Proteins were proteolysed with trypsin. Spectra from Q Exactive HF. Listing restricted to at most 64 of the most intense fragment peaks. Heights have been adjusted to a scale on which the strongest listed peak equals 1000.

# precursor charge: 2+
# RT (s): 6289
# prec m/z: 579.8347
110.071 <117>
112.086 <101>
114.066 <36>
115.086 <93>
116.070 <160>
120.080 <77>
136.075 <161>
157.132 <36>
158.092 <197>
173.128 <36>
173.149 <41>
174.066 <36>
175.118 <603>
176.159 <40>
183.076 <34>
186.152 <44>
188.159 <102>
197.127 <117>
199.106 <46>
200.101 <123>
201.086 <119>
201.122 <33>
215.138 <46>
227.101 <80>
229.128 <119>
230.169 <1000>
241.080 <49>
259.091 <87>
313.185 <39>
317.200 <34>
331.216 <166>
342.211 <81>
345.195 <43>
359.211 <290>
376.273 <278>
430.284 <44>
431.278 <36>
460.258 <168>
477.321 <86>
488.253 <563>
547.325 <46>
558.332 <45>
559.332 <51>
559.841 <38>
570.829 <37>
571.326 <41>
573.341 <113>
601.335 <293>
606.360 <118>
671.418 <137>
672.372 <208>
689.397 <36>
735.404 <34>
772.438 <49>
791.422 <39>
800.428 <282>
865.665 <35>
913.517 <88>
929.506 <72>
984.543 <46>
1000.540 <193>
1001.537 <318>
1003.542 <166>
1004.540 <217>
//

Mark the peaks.
- y1 +R, 175.118
- y5, 558.332
- y6 +I, 671.418
- b1 +(+229.16)-E, 359.211
- b2 +E, 488.253
- b3 +I, 601.335
- b4 +A, 672.372
- b5 +Q, 800.428
- b6 +L, 913.517
- b7 +A, 984.543
- y1-NH3, 158.092
- y2-NH3, 229.128
- y3-NH3, 342.211
- a1, 331.216
- a2, 460.258
- a3, 573.341
- a5, 772.438
- precursor-H2O²⁺, 570.829
- precursor-NH3²⁺, 571.326
- AQ internal, 200.101
- IAQ internal, 313.185
- imm(R-NH3), 112.086
- cleaved tag, 230.169

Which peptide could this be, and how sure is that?
(+229.16)-EEIAQLAR
Assignment confidence: near certain

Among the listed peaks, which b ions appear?
b1, b2, b3, b4, b5, b6 and b7.

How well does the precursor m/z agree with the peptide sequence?
Calculation gives m/z 579.8376, hence an error of -5.1 ppm.

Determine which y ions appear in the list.
y1, y5 and y6.